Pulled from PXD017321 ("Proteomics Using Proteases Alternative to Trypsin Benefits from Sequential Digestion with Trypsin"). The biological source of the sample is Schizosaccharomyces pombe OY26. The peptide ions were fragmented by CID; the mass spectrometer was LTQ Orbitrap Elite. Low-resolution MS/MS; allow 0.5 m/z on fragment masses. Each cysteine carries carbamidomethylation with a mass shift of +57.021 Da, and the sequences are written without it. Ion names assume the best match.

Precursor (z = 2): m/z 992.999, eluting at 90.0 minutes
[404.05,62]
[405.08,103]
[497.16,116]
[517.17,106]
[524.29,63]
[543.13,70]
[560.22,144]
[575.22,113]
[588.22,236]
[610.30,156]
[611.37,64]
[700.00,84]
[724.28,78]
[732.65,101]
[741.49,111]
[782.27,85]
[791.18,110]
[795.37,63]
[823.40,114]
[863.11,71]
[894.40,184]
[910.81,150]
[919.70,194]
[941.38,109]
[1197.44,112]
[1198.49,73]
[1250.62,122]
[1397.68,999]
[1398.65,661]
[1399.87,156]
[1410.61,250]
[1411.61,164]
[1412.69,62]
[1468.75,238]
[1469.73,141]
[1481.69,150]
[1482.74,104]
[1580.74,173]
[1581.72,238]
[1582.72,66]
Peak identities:
| m/z | ion |
|---|---|
| 405.08 | y4 |
| 575.22 | y6 +AV |
| 1397.68 | y16 |
| 1468.75 | y17 +A |
| 1581.72 | y18 +L |
| 404.05 | b3 +GCW |
| 517.17 | b4 +L |
| 588.22 | b5 +A |
| 941.38 | b9 |
| 1197.44 | b12 +ANA |
| 1410.61 | b15 +GGV |
| 1481.69 | b16 +A |
| 741.49 | b16^2 |
| 1580.74 | b17 +V |
| 863.11 | b19^2 +SG |
| 919.70 | b20^2 +L |
| 724.28 | b7-H2O |
| 560.22 | a5 |
| 1198.49 | b12 M+1 |
| 1398.65 | y16 M+1 |
| 1411.61 | b15 M+1 |
| 1469.73 | y17 M+1 |
| 1482.74 | b16 M+1 |
| 1582.72 | y18 M+1 |
Top hit: GCWLAPGKAANAGGVAVSGLE
Posterior probability: 0.99
Modified residues: only the fixed ones | Chemical formula: C86H137N25O27S | Monoisotopic mass: 1983.9836 Da | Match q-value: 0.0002 | Protein match: NADP-specific glutamate dehydrogenase (gdh1, P78804) | Position in protein: 360-380 | Order not shown by the fragments: G1-W3, P6-A9, A10-A12, G13-V15, S18-G19